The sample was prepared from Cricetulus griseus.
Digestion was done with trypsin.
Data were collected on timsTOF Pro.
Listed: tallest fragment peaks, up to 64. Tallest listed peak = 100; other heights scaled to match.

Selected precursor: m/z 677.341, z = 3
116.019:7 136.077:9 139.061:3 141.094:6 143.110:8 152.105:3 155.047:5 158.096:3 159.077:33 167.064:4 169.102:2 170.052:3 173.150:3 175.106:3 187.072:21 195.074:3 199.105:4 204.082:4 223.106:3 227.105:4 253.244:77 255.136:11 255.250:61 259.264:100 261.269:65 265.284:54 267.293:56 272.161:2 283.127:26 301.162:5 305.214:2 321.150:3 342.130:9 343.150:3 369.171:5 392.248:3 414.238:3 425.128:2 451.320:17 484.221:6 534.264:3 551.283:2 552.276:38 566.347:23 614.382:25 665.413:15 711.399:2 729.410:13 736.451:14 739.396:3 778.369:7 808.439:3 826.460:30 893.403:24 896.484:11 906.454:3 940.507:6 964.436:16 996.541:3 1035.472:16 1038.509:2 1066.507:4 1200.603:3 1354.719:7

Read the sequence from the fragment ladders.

At charge 3+, a precursor m/z of 677.341 gives a neutral mass of 2029.001 Da.

Here is the y series, read from the C-terminus and starting from water plus a proton (19.018):
y1 451.320: +432.302 = K(+304.21)
y2 566.347: +115.027 = D
y3 665.413: +99.066 = V
y4 736.451: +71.038 = A
y5 896.484: +160.033 = C(+57.02)
Taking the last y ion from MH+ leaves 1133.52 = an unassigned stretch

Reading the b ions from the N-terminus, with a proton (1.007) as the start:
b1 392.248: +391.241 = S with the terminal +304.21
b2 552.276: +160.028 = C(+57.02)
b4 778.369: +226.093 = perhaps E + P (order unknown)
b5 893.403: +115.034 = D
b6 964.436: +71.033 = A
b7 1035.472: +71.036 = A

b 1035.472 plus y 896.484 differs from the neutral mass plus two protons by 99.06 = V

Reading, N- to C-terminus: [+304.2071]-SC[+57.0215]<226.093>DAAVC[+57.0215]AVDK[+304.2071] (unresolved stretches are given as masses).

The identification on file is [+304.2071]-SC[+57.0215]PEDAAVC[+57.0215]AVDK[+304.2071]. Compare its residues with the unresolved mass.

PE weighs 226.095, for the gap of 226.093.
The peptide's calculated mass is 2029.011 Da.

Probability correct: 99%
Marked peaks:
451.320	y1
566.347	y2
665.413	y3
736.451	y4
896.484	y5
392.248	b1
552.276	b2
778.369	b4
893.403	b5
964.436	b6
1035.472	b7
534.264	b2-H2O
342.130	int PED
305.214	tag ion